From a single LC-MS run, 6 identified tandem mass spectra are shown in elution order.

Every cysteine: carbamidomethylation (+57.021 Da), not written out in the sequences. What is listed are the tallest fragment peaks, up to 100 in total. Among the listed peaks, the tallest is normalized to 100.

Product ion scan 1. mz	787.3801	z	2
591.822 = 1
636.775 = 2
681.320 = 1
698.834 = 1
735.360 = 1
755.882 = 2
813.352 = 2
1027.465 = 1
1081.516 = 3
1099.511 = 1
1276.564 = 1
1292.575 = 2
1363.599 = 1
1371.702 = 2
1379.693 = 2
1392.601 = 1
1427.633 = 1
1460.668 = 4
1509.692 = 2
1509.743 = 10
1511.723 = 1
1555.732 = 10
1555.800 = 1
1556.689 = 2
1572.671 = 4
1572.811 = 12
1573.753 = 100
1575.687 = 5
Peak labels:
813.35: y7
1027.47: y9
1292.58: y11
1363.60: y12
1460.67: y13
1573.75: p
Candidate peptides:
1. LPAQHVDTGM(ox)GFER, very likely
Theoretical neutral mass: 1572.7355 Da
Measured neutral mass: 1572.746 Da

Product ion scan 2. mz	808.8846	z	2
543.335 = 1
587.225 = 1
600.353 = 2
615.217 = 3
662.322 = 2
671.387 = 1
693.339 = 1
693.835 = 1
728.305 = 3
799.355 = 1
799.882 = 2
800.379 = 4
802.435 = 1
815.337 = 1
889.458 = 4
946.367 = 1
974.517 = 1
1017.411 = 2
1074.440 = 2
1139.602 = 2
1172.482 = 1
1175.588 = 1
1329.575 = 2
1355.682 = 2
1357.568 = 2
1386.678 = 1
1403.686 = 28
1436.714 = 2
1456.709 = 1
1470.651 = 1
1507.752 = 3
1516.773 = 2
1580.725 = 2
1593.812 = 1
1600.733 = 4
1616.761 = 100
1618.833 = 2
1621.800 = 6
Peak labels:
543.34: y4
600.35: y5
671.39: y6
802.44: y7
889.46: y8
1139.60: y10
1355.68: y12
1456.71: y13
615.22: b5
728.31: b6
815.34: b7
946.37: b8
1017.41: b9
1074.44: b10
1357.57: b12
1470.65: b13
587.23: a5
1329.58: a12
799.88: p-18(2+)
800.38: p-17(2+)
1616.76: p
Candidate peptides:
1. CTTDHISMAGPWLK, near certain
Theoretical neutral mass: 1615.7487 Da
Measured neutral mass: 1615.755 Da
Probable second peptide in the scan: VLPMNSGAEAVETAVK (2+), giving y10 974.52, y12 1175.59, y14 1403.69, y15 1516.77

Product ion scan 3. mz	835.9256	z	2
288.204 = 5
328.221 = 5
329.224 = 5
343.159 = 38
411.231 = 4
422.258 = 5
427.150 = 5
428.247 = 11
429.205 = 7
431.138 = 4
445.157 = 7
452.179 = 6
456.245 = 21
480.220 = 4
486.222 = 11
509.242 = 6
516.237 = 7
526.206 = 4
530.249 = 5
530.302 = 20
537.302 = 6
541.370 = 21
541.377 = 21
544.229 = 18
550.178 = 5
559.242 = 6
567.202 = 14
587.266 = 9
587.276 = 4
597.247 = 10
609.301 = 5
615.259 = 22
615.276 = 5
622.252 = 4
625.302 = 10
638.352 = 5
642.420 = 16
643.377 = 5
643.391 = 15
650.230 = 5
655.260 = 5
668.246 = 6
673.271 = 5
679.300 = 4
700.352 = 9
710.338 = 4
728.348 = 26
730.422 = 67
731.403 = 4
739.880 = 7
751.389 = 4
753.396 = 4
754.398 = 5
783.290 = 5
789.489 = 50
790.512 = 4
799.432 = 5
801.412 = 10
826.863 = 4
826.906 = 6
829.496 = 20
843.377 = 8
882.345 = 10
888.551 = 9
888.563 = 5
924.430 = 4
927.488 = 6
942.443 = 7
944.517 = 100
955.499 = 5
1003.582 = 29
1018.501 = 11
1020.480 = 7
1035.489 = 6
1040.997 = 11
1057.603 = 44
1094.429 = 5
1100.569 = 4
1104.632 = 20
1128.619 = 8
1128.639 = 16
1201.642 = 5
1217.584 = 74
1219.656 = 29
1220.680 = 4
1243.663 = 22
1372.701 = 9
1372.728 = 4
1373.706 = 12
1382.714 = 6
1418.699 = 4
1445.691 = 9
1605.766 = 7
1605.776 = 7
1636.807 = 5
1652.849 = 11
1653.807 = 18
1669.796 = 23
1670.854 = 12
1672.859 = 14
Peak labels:
541.37: y5
642.42: y6
789.49: y7
888.55: y8
1003.58: y9
1104.63: y10
1219.66: y11
1382.71: y12
452.18: b4
567.20: b5
668.25: b6
783.29: b7
882.35: b8
1201.64: y11-18
739.88: y13-18(2+)
550.18: b5-17
650.23: b6-18
826.91: p-18(2+)
Candidate peptides:
1. SSNYDTDVFTPLIAK, near certain
Theoretical neutral mass: 1669.8199 Da
Measured neutral mass: 1669.837 Da
Probable second peptide in the scan: VQDLPGDFYTNYLK (2+), giving b3 343.16, b4 456.25, y4 537.30, y5 638.35, y6 801.41, y10 1217.58, y12 1445.69

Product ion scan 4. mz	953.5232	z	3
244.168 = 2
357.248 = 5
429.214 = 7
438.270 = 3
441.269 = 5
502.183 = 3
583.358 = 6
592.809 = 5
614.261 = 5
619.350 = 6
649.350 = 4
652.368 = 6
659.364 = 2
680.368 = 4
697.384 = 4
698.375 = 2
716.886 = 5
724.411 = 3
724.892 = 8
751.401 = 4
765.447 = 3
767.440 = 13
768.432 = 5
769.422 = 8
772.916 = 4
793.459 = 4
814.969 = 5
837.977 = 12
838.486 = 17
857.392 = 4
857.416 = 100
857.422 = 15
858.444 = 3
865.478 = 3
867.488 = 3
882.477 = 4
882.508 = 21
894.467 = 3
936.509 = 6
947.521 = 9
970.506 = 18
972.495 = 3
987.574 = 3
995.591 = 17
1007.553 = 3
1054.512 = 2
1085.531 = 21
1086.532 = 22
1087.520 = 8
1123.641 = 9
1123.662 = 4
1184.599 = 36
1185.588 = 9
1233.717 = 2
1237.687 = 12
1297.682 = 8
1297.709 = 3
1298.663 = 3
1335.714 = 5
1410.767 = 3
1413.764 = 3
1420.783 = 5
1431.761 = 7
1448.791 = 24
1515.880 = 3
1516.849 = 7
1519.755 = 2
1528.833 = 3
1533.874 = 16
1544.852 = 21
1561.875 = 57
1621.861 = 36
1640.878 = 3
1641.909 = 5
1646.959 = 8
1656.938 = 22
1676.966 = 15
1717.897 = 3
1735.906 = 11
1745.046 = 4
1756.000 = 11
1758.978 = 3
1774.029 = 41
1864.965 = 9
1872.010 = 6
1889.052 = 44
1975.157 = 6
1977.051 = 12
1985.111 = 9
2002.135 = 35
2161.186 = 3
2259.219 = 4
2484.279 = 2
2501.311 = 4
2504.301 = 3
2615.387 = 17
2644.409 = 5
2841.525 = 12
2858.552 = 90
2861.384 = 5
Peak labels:
244.17: y2
357.25: y3
857.42: y7
429.21: y7(2+)
970.51: y8
1085.53: y9
1184.60: y10
592.81: y10(2+)
1297.68: y11
649.35: y11(2+)
1410.77: y12
1621.86: y14
1735.91: y15
1977.05: y17
2161.19: y19
583.36: b5
769.42: b7
882.51: b8
995.59: b9
1123.64: b10
1237.69: b11
619.35: b11(2+)
1448.79: b13
724.89: b13(2+)
1561.88: b14
837.98: b15(2+)
1774.03: b16
1889.05: b17
2002.14: b18
2259.22: b20
2615.39: b23
1717.90: y15-18
680.37: b6-18
865.48: b8-17
659.36: b12-17(2+)
1431.76: b13-17
1544.85: b14-17
1656.94: b15-18
1756.00: b16-18
1872.01: b17-17
936.51: b17-17(2+)
1985.11: b18-17
2484.28: b22-18
1533.87: a14
947.52: p-18(3+)
2858.55: p
438.27: PNLL internal
441.27: LLVD internal
614.26: PCNEL internal
652.37: PNLLVD internal
838.49: b15(2+) 13C
1086.53: y9 13C
Candidate peptides:
1. IKNLNDALIQNPNLLVDIPCNELPK, near certain
Theoretical neutral mass: 2857.5372 Da
Measured neutral mass: 2857.548 Da

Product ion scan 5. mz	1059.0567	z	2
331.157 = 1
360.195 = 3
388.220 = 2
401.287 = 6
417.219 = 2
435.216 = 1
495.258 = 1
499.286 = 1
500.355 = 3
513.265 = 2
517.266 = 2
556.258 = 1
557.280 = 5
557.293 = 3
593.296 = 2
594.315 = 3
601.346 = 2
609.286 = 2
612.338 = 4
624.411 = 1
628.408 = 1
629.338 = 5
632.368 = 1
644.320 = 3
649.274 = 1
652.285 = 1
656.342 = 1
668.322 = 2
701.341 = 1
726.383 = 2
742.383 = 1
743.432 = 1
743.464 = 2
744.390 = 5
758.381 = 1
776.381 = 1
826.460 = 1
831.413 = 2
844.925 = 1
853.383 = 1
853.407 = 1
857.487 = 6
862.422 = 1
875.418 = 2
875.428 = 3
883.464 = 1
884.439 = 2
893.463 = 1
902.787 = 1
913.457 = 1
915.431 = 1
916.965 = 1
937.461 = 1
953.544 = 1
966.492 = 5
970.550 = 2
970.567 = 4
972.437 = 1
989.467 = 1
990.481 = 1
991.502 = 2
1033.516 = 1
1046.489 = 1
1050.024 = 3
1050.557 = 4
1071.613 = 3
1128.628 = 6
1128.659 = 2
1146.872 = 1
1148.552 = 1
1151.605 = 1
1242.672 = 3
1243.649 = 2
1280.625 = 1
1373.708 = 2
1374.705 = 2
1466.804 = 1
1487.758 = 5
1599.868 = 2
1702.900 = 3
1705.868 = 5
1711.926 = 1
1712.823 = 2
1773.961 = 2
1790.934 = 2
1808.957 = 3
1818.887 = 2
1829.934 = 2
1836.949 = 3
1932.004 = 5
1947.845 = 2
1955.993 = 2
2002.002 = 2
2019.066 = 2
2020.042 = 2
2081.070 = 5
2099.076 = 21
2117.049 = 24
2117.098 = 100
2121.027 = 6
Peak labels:
401.29: y3
500.36: y4
628.41: y5
857.49: y7
970.57: y8
1071.61: y9
1128.63: y10
1242.67: y11
1373.71: y12
1487.76: y13
517.27: b6
744.39: b8
875.43: b9
989.47: b10
1046.49: b11
1829.93: b18
953.54: y8-17
612.34: b7-18
726.38: b8-18
972.44: b10-17
1050.56: p-17(2+)
2117.10: p
1374.71: y12 13C
Candidate peptides:
1. VSTGATLNMNGTLDNQVIIR, near certain
Theoretical neutral mass: 2116.0947 Da
Measured neutral mass: 2116.099 Da

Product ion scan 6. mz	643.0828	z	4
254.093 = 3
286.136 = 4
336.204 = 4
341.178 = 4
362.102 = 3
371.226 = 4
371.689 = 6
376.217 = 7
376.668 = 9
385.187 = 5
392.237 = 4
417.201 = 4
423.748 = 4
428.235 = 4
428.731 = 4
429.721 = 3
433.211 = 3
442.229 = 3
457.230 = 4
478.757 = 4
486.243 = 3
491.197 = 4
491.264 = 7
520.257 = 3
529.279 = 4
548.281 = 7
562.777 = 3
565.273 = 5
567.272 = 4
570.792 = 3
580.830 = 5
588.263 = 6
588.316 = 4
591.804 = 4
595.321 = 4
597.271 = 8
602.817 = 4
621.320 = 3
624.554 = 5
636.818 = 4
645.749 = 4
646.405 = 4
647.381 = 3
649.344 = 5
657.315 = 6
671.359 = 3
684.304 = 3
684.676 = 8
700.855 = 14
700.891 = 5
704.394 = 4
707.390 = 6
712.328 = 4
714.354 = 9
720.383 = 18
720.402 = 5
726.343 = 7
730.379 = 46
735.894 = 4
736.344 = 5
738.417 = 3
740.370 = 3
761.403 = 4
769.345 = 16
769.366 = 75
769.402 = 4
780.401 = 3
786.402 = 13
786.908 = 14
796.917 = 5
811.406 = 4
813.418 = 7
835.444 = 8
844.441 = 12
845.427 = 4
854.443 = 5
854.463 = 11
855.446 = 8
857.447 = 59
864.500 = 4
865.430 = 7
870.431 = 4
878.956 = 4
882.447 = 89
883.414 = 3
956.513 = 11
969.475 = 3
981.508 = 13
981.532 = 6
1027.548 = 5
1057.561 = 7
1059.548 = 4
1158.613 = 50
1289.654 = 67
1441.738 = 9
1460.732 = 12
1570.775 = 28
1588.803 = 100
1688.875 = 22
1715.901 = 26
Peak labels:
376.22: y3
649.34: y6
720.38: y7
857.45: y8
956.51: y9
478.76: y9(2+)
1057.56: y10
529.28: y10(2+)
1158.61: y11
1289.65: y12
730.38: y14(2+)
1588.80: y15
844.44: y16(2+)
336.20: b3
565.27: b5
712.33: b6
769.37: b7
385.19: b7(2+)
882.45: b8
981.51: b9
491.26: b9(2+)
636.82: y12-17(2+)
1441.74: y14-18
1570.78: y15-18
786.40: y15-17(2+)
835.44: y16-18(2+)
433.21: b4-18
376.67: b7-17(2+)
865.43: b8-17
786.91: y15-17(2+) 13C
Candidate peptides:
1. VVHDNFGIVEGLMTTVHATTATQK, near certain
Theoretical neutral mass: 2568.3006 Da
Measured neutral mass: 2568.302 Da

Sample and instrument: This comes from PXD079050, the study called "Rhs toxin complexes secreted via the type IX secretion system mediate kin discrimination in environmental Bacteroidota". Species: Chryseobacterium nematophagum. Sample conditions: material: culture supernatant (secreted proteins); genotype: wild type; time: overnight culture; extract: TCA precipitation. Proteolysis: trypsin. MS instrument: timsTOF HT.